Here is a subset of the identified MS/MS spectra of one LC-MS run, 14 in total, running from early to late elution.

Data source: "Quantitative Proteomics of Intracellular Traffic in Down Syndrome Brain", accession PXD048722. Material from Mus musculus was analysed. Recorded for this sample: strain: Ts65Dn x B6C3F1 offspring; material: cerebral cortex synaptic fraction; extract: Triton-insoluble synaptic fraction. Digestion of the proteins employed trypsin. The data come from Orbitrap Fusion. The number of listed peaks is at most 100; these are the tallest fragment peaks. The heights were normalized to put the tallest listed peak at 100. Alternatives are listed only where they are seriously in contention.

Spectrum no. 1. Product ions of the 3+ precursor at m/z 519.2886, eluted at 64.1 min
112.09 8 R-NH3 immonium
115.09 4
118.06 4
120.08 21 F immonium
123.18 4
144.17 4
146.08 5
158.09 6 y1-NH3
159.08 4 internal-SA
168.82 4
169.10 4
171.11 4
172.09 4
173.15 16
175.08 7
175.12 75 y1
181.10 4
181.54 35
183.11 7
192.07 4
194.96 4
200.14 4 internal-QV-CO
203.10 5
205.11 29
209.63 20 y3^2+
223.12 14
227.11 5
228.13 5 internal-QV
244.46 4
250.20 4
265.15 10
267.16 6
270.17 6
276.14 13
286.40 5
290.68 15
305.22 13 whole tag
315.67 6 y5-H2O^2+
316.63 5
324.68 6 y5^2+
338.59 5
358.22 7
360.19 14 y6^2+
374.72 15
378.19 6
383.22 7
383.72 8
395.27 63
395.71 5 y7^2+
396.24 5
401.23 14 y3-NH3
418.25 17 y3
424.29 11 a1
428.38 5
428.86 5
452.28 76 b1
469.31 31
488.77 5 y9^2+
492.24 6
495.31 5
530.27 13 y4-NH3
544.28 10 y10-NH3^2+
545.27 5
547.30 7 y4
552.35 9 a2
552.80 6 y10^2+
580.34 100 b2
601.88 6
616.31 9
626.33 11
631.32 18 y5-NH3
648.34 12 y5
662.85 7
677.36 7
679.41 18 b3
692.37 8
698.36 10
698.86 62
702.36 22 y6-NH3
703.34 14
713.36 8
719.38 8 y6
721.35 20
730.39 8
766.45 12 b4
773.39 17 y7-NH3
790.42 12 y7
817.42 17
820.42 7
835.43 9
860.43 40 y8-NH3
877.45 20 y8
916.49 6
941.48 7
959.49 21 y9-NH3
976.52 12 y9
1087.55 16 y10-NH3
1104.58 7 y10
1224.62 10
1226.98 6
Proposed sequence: [TMTpro]-FQVSAATESRR [confident]
Intensity explained: 52% | Stretches of unproven order: S9-R10

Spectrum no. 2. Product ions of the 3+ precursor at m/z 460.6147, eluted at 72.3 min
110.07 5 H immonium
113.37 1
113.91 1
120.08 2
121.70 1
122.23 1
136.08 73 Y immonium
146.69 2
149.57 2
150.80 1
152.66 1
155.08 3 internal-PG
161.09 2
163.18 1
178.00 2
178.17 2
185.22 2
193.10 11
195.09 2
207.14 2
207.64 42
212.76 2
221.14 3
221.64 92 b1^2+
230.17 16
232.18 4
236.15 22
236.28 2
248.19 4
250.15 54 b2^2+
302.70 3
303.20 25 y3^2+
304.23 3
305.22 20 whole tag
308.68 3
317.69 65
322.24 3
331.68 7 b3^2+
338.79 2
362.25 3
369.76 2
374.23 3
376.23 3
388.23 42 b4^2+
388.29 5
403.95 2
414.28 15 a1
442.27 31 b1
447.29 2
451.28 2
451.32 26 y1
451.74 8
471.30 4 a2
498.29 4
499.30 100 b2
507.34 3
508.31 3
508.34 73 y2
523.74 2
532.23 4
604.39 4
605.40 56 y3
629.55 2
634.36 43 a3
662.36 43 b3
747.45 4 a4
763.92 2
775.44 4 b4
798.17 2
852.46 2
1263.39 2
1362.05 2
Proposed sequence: [TMTpro]-HGYIPGK[TMTpro] [confident]
Intensity explained: 73% | Stretches of unproven order: none

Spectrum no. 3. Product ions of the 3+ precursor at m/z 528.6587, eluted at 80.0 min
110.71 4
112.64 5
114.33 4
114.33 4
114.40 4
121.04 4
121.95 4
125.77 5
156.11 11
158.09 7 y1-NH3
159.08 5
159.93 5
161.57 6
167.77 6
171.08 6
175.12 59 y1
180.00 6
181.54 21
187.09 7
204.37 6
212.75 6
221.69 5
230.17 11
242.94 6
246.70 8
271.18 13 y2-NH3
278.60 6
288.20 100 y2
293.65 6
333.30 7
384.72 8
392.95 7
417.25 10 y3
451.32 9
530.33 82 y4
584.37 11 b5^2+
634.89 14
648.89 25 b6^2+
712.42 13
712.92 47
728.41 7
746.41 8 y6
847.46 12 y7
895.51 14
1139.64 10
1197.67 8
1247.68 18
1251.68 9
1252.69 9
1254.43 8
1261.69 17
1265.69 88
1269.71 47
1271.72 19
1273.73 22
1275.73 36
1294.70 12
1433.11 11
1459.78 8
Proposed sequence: [TMTpro]-K[TMTpro]TTDLEIR [confident]
Intensity explained: 35% | Stretches of unproven order: T3-D4

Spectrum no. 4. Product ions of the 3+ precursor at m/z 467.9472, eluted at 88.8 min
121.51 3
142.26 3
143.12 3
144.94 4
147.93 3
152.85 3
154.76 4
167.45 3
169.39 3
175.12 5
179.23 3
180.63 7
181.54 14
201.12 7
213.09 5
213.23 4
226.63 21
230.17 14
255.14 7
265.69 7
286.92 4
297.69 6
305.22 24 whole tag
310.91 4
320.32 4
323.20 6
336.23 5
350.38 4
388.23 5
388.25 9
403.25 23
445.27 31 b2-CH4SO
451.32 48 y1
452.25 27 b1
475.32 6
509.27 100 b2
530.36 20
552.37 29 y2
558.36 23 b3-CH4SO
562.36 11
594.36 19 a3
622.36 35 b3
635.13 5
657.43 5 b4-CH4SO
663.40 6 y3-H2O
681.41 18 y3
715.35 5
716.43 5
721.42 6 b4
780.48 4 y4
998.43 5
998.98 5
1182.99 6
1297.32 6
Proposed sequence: [TMTpro]-M[Oxidation]GLVETK[TMTpro] [confident]
Intensity explained: 58% | Stretches of unproven order: none

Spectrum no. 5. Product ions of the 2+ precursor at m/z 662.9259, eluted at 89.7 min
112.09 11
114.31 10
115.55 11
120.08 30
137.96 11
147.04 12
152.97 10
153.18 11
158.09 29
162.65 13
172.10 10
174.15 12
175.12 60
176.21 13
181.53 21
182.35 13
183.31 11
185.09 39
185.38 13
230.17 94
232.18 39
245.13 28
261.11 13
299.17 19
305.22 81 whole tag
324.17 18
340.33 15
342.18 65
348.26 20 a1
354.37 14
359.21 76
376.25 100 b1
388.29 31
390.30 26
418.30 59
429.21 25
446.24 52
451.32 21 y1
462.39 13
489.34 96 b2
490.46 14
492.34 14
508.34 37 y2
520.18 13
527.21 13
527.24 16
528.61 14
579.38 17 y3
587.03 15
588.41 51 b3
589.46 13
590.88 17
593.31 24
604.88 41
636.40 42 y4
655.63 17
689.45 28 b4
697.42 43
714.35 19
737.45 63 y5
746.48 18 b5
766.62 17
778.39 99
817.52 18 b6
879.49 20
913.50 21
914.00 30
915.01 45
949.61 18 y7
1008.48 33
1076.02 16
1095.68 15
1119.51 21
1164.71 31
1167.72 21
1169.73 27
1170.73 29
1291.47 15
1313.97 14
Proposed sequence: [TMTpro]-ALVTGAGK[TMTpro] [confident]
Intensity explained: 27% | Stretches of unproven order: none

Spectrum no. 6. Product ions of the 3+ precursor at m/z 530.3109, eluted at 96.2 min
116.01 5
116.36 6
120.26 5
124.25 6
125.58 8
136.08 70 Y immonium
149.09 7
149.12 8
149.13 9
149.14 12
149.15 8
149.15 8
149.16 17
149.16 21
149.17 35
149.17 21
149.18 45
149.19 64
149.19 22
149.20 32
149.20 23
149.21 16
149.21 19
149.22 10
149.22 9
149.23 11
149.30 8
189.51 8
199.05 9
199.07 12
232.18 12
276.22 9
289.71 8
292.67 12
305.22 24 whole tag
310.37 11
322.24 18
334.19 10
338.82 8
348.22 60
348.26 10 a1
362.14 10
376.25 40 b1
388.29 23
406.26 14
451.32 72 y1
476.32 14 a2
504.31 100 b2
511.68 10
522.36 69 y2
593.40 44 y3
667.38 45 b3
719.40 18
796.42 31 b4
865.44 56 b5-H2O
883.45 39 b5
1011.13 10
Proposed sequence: [TMTpro]-AQYESLAAK[TMTpro] [confident]
Intensity explained: 47% | Stretches of unproven order: none

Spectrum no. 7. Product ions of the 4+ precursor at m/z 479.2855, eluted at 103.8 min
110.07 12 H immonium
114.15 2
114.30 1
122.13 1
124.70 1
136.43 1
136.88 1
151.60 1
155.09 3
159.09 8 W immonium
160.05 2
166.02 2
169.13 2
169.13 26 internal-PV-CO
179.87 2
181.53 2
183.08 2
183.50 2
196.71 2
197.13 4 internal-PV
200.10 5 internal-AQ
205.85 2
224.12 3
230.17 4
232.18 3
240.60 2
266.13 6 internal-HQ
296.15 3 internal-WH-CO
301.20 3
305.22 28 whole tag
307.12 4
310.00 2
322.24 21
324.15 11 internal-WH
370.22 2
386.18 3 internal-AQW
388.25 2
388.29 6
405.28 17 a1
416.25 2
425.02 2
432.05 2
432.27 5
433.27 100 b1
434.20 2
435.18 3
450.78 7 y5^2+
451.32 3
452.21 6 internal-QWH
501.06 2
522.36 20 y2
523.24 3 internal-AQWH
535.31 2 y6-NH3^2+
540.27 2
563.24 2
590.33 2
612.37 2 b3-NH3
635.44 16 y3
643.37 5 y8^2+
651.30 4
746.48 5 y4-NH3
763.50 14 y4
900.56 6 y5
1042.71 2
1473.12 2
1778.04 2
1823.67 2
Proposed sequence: [TMTpro]-QPVAQWHQLK[TMTpro]A [confident]
Intensity explained: 72% | Stretches of unproven order: P2-V3, A4-W6, K10-A11

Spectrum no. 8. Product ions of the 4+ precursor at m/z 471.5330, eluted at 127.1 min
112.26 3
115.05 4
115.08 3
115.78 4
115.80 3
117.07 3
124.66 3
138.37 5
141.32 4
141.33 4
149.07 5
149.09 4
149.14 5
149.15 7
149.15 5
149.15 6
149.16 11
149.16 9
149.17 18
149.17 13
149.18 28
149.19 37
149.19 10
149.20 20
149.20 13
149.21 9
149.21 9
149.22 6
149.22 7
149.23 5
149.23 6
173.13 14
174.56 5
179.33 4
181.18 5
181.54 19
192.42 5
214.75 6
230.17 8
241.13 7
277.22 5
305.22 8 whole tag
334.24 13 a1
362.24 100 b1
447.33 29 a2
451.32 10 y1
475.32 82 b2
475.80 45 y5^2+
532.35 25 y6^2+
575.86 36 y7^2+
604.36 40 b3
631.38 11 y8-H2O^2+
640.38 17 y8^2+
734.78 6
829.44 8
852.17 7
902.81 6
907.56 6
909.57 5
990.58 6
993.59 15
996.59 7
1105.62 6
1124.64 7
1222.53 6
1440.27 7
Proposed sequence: [TMTpro]-GLEESITRLEK[TMTpro] [confident]
Intensity explained: 49% | Stretches of unproven order: T7-E10

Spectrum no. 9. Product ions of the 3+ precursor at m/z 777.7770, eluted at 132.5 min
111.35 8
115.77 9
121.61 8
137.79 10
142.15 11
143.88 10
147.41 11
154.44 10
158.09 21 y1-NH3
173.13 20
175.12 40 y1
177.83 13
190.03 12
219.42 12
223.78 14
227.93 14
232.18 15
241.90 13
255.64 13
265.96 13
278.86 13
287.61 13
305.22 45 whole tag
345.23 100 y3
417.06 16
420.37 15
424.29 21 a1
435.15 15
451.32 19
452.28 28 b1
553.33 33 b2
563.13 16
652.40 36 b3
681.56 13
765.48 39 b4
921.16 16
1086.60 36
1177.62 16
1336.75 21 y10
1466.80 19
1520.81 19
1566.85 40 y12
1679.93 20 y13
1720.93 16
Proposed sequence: [TMTpro]-FTVLTESAAK[TMTpro]NTDAVR [probable]
Intensity explained: 49% | Stretches of unproven order: T5-E6, S7-D13, A14-V15

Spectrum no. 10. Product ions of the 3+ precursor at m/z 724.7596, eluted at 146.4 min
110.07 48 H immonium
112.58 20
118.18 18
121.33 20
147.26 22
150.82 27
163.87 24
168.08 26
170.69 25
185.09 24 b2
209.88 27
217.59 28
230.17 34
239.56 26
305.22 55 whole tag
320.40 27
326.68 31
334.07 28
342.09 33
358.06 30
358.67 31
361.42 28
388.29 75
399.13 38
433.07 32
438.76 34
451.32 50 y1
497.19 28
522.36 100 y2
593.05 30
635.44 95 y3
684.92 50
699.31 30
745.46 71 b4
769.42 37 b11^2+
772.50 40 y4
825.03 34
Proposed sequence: [Acetyl]-AAQK[TMTpro]INEGLEHLAK[TMTpro] [probable]
Intensity explained: 38% | Stretches of unproven order: A1-A2, Q3-K4, I5-E10

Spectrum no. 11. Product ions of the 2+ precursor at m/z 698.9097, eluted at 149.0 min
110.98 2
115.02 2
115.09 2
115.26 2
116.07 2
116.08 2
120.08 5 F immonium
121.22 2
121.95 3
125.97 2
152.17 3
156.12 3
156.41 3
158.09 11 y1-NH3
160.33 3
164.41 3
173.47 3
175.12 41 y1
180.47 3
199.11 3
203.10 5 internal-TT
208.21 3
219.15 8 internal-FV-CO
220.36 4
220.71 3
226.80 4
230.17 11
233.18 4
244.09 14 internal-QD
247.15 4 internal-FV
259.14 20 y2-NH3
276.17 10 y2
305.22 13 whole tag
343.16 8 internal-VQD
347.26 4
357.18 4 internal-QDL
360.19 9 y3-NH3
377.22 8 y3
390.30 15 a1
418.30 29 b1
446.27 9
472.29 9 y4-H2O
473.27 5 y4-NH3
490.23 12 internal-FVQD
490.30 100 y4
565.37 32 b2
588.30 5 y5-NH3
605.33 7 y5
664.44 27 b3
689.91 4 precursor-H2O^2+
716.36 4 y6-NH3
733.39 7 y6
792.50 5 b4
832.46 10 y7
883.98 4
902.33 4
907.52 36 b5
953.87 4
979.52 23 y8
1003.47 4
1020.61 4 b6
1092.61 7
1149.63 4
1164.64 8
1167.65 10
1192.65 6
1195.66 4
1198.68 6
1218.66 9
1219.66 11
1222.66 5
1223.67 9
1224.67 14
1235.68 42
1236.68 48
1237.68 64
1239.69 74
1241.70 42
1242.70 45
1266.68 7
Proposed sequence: [TMTpro]-LFVQDLTTR [confident]
Intensity explained: 49% | Stretches of unproven order: none

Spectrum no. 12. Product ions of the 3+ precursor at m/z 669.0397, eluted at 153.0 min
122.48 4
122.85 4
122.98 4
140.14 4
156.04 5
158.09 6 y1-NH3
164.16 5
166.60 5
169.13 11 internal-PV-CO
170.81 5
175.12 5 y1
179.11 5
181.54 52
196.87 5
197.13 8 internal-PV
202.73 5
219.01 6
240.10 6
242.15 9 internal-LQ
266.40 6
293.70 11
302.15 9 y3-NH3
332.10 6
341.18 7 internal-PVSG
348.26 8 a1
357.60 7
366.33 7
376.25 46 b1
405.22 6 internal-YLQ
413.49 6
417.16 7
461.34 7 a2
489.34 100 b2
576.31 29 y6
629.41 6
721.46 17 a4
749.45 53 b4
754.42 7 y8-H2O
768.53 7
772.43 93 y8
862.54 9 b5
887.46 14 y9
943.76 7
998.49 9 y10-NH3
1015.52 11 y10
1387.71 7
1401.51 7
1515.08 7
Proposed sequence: [TMTpro]-ALPYLQQDPVSGLSGR [confident]
Intensity explained: 69% | Stretches of unproven order: P3-Y4, P9-V10, S11-G15

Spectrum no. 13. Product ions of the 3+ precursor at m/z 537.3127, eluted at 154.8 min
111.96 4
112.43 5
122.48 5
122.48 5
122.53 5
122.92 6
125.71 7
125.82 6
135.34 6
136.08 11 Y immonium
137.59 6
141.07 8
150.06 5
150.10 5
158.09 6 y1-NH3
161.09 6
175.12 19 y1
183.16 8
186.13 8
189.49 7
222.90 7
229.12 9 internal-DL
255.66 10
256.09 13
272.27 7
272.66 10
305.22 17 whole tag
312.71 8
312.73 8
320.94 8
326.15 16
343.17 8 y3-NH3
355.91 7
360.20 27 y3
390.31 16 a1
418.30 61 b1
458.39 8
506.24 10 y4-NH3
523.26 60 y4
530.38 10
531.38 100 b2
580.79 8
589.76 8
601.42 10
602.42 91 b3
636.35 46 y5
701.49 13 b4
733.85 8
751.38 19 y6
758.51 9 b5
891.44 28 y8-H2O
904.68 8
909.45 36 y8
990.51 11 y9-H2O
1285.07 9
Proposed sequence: [TMTpro]-LLAVGTDLYGQR [confident]
Intensity explained: 69% | Stretches of unproven order: G10-Q11

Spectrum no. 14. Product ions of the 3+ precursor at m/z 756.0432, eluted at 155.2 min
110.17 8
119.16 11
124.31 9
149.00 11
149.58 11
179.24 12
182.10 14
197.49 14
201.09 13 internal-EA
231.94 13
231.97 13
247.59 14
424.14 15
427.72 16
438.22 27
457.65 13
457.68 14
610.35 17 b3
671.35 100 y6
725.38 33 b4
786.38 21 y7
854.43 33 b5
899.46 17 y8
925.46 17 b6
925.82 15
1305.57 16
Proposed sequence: [TMTpro]-AYADEAAEELLDPAEAQR [probable]
Intensity explained: 51% | Stretches of unproven order: A1-A3, A7-L10, P13-R18